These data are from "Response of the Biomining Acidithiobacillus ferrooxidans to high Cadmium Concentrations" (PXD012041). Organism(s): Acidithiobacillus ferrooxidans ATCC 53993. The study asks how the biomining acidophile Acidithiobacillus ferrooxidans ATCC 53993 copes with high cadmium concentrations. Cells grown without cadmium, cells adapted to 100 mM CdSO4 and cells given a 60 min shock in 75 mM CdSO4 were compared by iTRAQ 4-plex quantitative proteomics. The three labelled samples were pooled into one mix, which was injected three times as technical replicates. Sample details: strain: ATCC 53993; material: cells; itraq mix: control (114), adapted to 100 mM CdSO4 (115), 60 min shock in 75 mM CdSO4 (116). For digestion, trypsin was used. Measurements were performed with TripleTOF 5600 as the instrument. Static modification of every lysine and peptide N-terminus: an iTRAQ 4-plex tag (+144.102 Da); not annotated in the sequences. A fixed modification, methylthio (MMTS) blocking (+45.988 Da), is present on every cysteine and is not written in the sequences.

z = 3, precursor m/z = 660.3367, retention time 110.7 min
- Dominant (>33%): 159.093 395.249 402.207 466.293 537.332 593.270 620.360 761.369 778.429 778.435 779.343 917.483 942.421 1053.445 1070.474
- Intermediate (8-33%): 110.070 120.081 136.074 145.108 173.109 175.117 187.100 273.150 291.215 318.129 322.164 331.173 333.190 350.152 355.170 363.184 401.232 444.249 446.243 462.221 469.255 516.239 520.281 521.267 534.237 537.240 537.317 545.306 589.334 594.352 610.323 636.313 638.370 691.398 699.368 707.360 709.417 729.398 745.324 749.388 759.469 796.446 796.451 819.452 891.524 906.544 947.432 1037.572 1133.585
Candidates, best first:
* IHAATASLQYWMESAR (confidence 0.99)
Mods: only the fixed ones; Chemical formula: C85[13C]3H135N24[15N]O25S; Calculated monoisotopic mass: 1977.9853 Da; Precursor mass error: +1.5 ppm; Matched intensity: 53%; Bond coverage: 12 of 15; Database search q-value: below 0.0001; Protein match: Uncharacterized protein (DN052_09715, A0A2W1K3F0); Taxon: Acidithiobacillus ferrooxidans; Order taken from the database: I1-H2, M12-E13, S14-A15
Peaks accounted for: 110.07 immonium H; 136.07 immonium Y; 145.11 whole tag; 159.09 immonium W; 175.12 y1; 318.13 internal WM; 333.19 y3; 350.15 internal YW; 395.25 b2; 466.29 b3; 537.33 b4; 593.27 y5; 620.36 b5-H2O; 638.37 b5; 691.40 b6-H2O; 709.42 b6; 778.44 b7-H2O; 779.34 y6; 796.45 b7; 891.52 b8-H2O; 942.42 y7; 1037.57 b9; 1053.45 y8-NH3; 1070.47 y8